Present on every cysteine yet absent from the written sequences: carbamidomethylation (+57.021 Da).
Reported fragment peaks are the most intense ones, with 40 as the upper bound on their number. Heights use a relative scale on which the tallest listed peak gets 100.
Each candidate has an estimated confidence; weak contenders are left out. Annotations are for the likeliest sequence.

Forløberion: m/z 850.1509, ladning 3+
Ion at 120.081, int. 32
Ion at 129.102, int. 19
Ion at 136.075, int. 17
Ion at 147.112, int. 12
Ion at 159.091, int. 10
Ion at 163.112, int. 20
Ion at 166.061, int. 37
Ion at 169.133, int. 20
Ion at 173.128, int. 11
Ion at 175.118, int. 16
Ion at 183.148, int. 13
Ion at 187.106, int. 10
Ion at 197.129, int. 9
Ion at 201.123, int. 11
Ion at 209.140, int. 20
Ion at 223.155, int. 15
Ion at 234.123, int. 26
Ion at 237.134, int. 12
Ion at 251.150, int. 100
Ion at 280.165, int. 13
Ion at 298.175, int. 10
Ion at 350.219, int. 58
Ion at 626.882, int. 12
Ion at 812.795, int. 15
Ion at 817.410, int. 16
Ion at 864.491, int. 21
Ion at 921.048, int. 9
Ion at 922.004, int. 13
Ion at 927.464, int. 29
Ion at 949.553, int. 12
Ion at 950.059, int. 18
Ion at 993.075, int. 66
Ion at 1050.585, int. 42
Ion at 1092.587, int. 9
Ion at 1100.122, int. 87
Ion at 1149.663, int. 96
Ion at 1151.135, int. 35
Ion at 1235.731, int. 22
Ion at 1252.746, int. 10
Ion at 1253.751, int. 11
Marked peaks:
120.08: F immonium
136.08: Y immonium
175.12: y_1
209.14: int HV-CO
223.16: a_2
237.13: int HV
251.15: b_2
350.22: b_3
626.88: y_10++
864.49: y_14++
921.05: y_15++
949.55: y_16++
950.06: y_16++ 13C
993.08: y_17++
1050.59: y_18++
1100.12: y_19++
1149.66: y_20++
1235.73: y_10-NH3
1252.75: y_10
1253.75: y_10 13C
Putative IDs:
1) IHVVDSGLTFNLPYPLILRPQR [fairly confident, 90%]
Modified residues: none; Chemical formula: C119H190N32O30; Calculated monoisotopic mass: 2547.4326 Da; Protein match: Cytosolic phospholipase A2 (PLA2G4A, P47712); Location: 545-566

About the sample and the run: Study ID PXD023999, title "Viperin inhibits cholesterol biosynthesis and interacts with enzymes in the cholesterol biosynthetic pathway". This sample is of Homo sapiens origin. Conditions of this sample: strain: HEK293T; material: cells; genotype: 3x-FLAG-viperin overexpression; treatment: anti-FLAG pull-down; extract: anti-FLAG immunoprecipitation. The proteins were cleaved with trypsin. Peptides were fragmented with HCD and the spectra were recorded on Orbitrap Fusion.